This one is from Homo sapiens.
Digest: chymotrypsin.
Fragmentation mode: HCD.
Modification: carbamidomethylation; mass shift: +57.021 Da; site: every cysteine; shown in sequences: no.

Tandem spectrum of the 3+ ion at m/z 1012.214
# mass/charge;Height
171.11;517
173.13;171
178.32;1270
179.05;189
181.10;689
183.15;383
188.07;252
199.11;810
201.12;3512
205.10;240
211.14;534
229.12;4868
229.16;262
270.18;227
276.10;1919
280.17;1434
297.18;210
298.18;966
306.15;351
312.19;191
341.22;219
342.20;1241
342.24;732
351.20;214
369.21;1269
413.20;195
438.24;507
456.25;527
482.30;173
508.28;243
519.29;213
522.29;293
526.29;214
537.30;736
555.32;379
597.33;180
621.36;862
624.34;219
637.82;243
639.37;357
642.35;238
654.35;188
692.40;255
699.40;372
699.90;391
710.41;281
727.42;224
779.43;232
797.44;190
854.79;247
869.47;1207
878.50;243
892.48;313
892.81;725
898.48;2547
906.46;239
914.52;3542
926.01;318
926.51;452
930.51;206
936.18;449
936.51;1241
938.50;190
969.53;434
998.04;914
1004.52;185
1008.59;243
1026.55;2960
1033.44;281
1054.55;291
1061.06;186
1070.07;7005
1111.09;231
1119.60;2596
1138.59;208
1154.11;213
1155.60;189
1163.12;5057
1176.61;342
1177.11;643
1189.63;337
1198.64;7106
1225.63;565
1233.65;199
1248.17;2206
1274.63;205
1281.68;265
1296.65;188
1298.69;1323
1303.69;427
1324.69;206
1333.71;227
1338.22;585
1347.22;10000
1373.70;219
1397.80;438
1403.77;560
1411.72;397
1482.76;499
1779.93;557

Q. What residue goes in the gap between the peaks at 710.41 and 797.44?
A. Between the peaks lies a gap of 87.03, matching serine (S), for which the residue mass is 87.03.

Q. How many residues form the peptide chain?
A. Residue count: 29.

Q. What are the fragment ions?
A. y23^2 = 1198.64 | y20^2 = 1070.07 | y22^2 = 1163.12 | b2 = 229.12 | y8 = 914.52 | a2 = 201.12 | y19^2 = 1026.55 | y21^2 = 1119.60 | y26^3 = 898.48 | y24^2 = 1248.17 | PTV-18 internal = 280.17 | y25^2 = 1298.69 | PTVA internal = 369.21 | b3 = 342.20 | y27^3 iso1 = 936.51 | y15^2 = 869.47 | PTV internal = 298.18 | y18^2 = 998.04 | b6-18 = 621.36 | PT internal = 199.11 | y3 = 342.24 | PT-18 internal = 181.10 | y27^2 = 1403.77 | LP internal = 211.14 | PTVAS internal = 456.25 | VA internal = 171.11 | y16^2 iso1 = 926.51 | y27^3 = 936.18 | y12 = 1397.80 | y17^2 = 969.53 | y12^2 iso1 = 699.90 | LP-28 internal = 183.15 | PTVASV internal = 555.32 | y12^2 = 699.40 | b6 = 639.37 | y23-18^2 = 1189.63 | y16^2 = 926.01 | b5-18 = 522.29 | b7 = 710.41 | b25^2 = 1281.68 | b7-18 = 692.40 | b9-18 = 878.50 | b8-18 = 779.43 | y21-17^2 = 1111.09 | y22-18^2 = 1154.11 | LPT internal = 312.19 | b8 = 797.44 | b19-17^2 = 938.50 | b21^2 = 1061.06

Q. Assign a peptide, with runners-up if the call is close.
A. DILPTVASVSGGSLPQDRVIDGRDLMPLL (90%); or DILPTVASVSGGSLPQDVRIDGRDLMPLL (5%)
The order of two neighbouring residues is in doubt.